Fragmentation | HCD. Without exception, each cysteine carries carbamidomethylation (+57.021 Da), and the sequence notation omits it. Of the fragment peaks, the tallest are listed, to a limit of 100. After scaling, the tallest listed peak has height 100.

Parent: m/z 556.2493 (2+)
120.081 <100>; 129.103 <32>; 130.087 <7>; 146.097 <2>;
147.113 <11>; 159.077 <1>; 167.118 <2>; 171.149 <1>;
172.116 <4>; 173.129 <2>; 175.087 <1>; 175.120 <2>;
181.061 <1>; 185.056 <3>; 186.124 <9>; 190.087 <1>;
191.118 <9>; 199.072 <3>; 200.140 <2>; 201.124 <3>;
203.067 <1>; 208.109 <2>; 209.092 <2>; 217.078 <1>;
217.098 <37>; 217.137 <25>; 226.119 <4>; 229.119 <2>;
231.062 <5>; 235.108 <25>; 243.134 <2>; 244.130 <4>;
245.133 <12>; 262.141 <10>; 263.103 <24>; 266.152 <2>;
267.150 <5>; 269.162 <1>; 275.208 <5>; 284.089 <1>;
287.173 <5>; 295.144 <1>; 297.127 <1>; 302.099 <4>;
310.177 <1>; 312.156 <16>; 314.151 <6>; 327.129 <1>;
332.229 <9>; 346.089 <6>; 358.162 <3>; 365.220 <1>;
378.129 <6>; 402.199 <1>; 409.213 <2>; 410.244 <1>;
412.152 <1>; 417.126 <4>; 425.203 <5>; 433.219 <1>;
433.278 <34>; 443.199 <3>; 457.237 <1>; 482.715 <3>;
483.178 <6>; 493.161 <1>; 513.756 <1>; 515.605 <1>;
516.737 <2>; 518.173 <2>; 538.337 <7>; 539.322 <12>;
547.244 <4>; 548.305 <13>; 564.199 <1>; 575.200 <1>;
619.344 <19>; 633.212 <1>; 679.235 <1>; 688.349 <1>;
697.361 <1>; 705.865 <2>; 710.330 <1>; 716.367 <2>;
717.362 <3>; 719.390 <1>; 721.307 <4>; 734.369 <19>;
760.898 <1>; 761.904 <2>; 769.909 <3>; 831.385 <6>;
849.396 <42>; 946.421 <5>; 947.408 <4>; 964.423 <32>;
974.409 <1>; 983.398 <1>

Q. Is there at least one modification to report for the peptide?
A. Modifications to report: none.

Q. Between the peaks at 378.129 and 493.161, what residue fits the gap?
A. The residue mass of aspartate (D) is 115.027, which matches the gap of 115.032.

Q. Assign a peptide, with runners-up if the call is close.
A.
* FDDDADTGKK (99%)

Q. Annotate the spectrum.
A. 120.081 is imm. F; 849.396 is y8; 433.278 is y4; 964.423 is y9; 129.103 is y1-H2O; 235.108 is a2; 263.103 is b2; 734.369 is y7; 619.344 is y6; 548.305 is y5; 147.113 is y1; 332.229 is y3; 186.124 is int. GK; 130.087 is y1-NH3; 346.089 is int. DDD; 378.129 is b3; 831.385 is y8-H2O; 287.173 is int. TGK; 946.421 is y9-H2O; 275.208 is y2; 231.062 is int. DD; 425.203 is y8^2+; 547.244 is precursor-H2O^2+; 417.126 is int. DDDA; 302.099 is int. DDA; 482.715 is y9^2+; 493.161 is b4; 310.177 is y6^2+; 402.199 is int. DTGK; 203.067 is int. DD-CO; 159.077 is int. TG; 269.162 is int. TGK-H2O; 564.199 is b5

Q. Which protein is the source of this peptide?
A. Zinc finger HIT domain-containing protein 1 (ZNHIT1, O43257), residues 58 to 67.

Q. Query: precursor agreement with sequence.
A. Referenced to the computed m/z of 556.2487, the error is +1.0 ppm.